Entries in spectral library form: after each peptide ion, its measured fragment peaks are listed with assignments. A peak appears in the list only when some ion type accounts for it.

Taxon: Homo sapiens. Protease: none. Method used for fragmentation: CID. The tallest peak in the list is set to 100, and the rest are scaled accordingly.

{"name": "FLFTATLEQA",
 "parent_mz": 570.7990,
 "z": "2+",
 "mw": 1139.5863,
 "data": {"218.113": [14, "y(2)"], "233.165": [27, "a(2)"], "261.159": [26, "b(2)"], "329.145": [17, "y(3)-H2O"], "347.156": [23, "y(3)"], "408.227": [19, "b(3)"], "460.240": [100, "y(4)"], "472.240": [16, "int(TLEQ)"], "580.314": [38, "b(5)"], "632.325": [22, "y(6)"], "663.353": [15, "b(6)-H2O"], "681.360": [100, "b(6)"], "733.371": [31, "y(7)"], "794.442": [37, "b(7)"], "880.445": [19, "y(8)"], "923.487": [36, "b(8)"], "1051.548": [13, "b(9)"]}}
ID confidence: near certain, 99%

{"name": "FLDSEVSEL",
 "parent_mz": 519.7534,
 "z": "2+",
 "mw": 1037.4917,
 "data": {"189.087": [4, "int(SE-CO)"], "199.071": [1, "int(SE-H2O)"], "217.082": [16, "int(SE)"], "233.165": [1, "a(2)"], "243.134": [8, "y(2)-H2O"], "261.144": [3, "y(2)"], "261.160": [1, "b(2)"], "330.166": [4, "y(3)-H2O"], "348.176": [63, "y(3)"], "376.186": [2, "b(3)"], "447.245": [22, "y(4)"], "463.222": [16, "b(4)"], "574.252": [3, "b(5)-H2O"], "576.289": [2, "y(5)"], "592.261": [24, "b(5)"], "663.322": [3, "y(6)"], "673.319": [7, "b(6)-H2O"], "691.330": [100, "b(6)"], "760.348": [5, "b(7)-H2O"], "778.361": [16, "b(7)"], "889.394": [9, "b(8)-H2O"], "907.404": [72, "b(8)"]}}
ID confidence: near certain, 99%

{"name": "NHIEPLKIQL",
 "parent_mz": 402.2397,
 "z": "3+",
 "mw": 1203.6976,
 "data": {"132.102": [6, "y(1)"], "243.134": [2, "y(2)-NH3"], "247.621": [11, "b(4) 2+"], "252.108": [1, "b(2)"], "296.148": [3, "b(5) 2+"], "347.728": [22, "y(6)-NH3 2+"], "352.690": [8, "b(6) 2+"], "356.242": [16, "y(6) 2+"], "365.193": [5, "b(3)"], "464.273": [2, "b(8)-H2O 2+"], "473.282": [2, "b(8) 2+"], "484.313": [8, "y(4)-NH3"], "494.236": [24, "b(4)"], "501.340": [8, "y(4)"], "528.304": [7, "b(9)-H2O 2+"], "528.796": [15, "b(9)-NH3 2+"], "537.309": [100, "b(9) 2+"], "580.381": [2, "int(PLKIQ)"], "591.287": [5, "b(5)"], "597.396": [2, "y(5)-NH3"], "614.421": [2, "y(5)"], "694.450": [6, "y(6)-NH3"], "704.372": [2, "b(6)"], "711.477": [3, "y(6)"]}}
ID confidence: near certain, 99%

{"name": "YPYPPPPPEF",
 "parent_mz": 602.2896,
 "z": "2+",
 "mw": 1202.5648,
 "data": {"358.176": [5, "int(PYP)"], "374.171": [8, "y(3)-H2O"], "392.181": [14, "y(3)"], "424.186": [16, "b(3)"], "455.227": [8, "int(PYPP)"], "489.233": [19, "y(4)"], "586.288": [9, "y(5)"], "618.290": [16, "b(5)"], "683.344": [8, "y(6)"], "715.348": [21, "b(6)"], "780.394": [15, "y(7)"], "812.399": [23, "b(7)"], "1038.494": [100, "b(9)"]}}
ID confidence: very likely, 90%
Lower-ranked matches: PYYPPPPPEF, long shot, 10%

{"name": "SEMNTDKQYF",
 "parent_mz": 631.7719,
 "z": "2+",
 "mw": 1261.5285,
 "data": {"217.082": [9, "b(2)"], "329.150": [36, "y(2)"], "457.209": [3, "y(3)"], "462.166": [8, "b(4)"], "467.699": [4, "b(8) 2+"], "514.731": [7, "y(8)-H2O 2+"], "515.226": [7, "y(8)-NH3 2+"], "523.737": [10, "y(8) 2+"], "540.227": [50, "b(9)-H2O 2+"], "549.232": [100, "b(9) 2+"], "563.215": [7, "b(5)"], "585.305": [7, "y(4)"], "678.240": [9, "b(6)"], "700.330": [12, "y(5)"], "801.377": [9, "y(6)"], "806.337": [10, "b(7)"], "897.409": [4, "y(7)-H2O"], "898.394": [4, "y(7)-NH3"], "915.423": [12, "y(7)"], "916.383": [7, "b(8)-H2O"], "917.374": [8, "b(8)-NH3"], "934.395": [72, "b(8)"], "1029.435": [6, "y(8)-NH3"], "1046.463": [14, "y(8)"], "1079.450": [3, "b(9)-H2O"], "1080.435": [8, "b(9)-NH3"], "1097.457": [72, "b(9)"]}}
ID confidence: near certain, 99%